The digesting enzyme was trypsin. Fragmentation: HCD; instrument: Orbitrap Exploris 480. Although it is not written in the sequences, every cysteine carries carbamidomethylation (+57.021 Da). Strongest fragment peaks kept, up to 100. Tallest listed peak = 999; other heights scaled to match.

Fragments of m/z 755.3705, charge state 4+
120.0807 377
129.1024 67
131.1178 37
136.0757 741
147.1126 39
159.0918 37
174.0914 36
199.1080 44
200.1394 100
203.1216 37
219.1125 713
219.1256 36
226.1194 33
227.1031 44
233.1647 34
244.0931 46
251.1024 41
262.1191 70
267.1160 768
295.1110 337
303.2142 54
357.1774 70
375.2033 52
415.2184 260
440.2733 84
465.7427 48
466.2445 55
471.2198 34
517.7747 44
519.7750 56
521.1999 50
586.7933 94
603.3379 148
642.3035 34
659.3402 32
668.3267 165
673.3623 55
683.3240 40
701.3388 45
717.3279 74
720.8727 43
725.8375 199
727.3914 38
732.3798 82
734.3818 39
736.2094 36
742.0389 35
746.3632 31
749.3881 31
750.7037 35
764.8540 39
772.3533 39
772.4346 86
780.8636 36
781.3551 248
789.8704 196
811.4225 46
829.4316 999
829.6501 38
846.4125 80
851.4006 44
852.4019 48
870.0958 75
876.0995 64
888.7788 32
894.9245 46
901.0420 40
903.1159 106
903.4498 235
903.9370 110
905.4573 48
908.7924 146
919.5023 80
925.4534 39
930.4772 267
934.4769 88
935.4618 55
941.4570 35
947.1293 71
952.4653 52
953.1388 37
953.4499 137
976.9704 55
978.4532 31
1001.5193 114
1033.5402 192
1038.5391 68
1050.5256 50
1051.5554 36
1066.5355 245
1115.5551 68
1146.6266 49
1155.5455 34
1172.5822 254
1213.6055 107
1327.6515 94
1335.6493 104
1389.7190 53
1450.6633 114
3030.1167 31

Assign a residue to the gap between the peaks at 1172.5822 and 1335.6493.
Measured gap 163.0671 versus residue mass 163.0633: a match to tyrosine (Y).

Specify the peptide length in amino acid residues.
Residues: 25.

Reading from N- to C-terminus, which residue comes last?
K, lysine.

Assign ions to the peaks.
147.1126 -> y_1, 303.2142 -> y_2, 440.2733 -> y_3, 603.3379 -> y_4, 732.3798 -> y_5, 829.4316 -> y_6, 415.2184 -> y_6++, 930.4772 -> y_7, 465.7427 -> y_7++, 1001.5193 -> y_8, 1115.5551 -> y_9, 1172.5822 -> y_10, 586.7933 -> y_10++, 1335.6493 -> y_11, 668.3267 -> y_11++, 1450.6633 -> y_12, 725.8375 -> y_12++, 789.8704 -> y_13++, 846.4125 -> y_14++, 976.9704 -> y_16++, 908.7924 -> y_23+++, 295.1110 -> b_2, 852.4019 -> b_7, 953.4499 -> b_8, 1066.5355 -> b_9, 1213.6055 -> b_10, 1327.6515 -> b_11, 720.8727 -> b_12++, 952.4653 -> b_16++, 129.1024 -> y_1-H2O, 811.4225 -> y_6-H2O, 1155.5455 -> y_10-NH3, 717.3279 -> y_12-NH3++, 780.8636 -> y_13-H2O++, 781.3551 -> y_13-NH3++, 894.9245 -> y_15-NH3++, 267.1160 -> a_2, 925.4534 -> a_8, 1038.5391 -> a_9, 199.1080 -> int(TP), 227.1031 -> int(PE), 244.0931 -> int(QD), 262.1191 -> int(FN), 357.1774 -> int(LQD), 375.2033 -> int(LFN), 471.2198 -> int(NLQD), 683.3240 -> int(PEYHR), 120.0807 -> F immonium, 136.0757 -> Y immonium, 466.2445 -> y_7++ isotope

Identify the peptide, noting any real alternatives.
YMVTNRSTLFNLQDYGNATPEYHRK, 99%

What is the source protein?
Mortality factor 4-like protein 1 (LOC113503616, A0A7E5WM95), residues 325 to 349.

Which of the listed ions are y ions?
y1, y2, y3, y4, y5, y6, y7, y8, y9, y10, y11, y12, y13, y14, y16 and y23.

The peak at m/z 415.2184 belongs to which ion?
m/z 415.2184 represents y_6++, namely the last 6 residues (PEYHRK), charge 2+.

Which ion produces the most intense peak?
It is y_6 at m/z 829.4316: the last 6 residues (PEYHRK), charge 1+.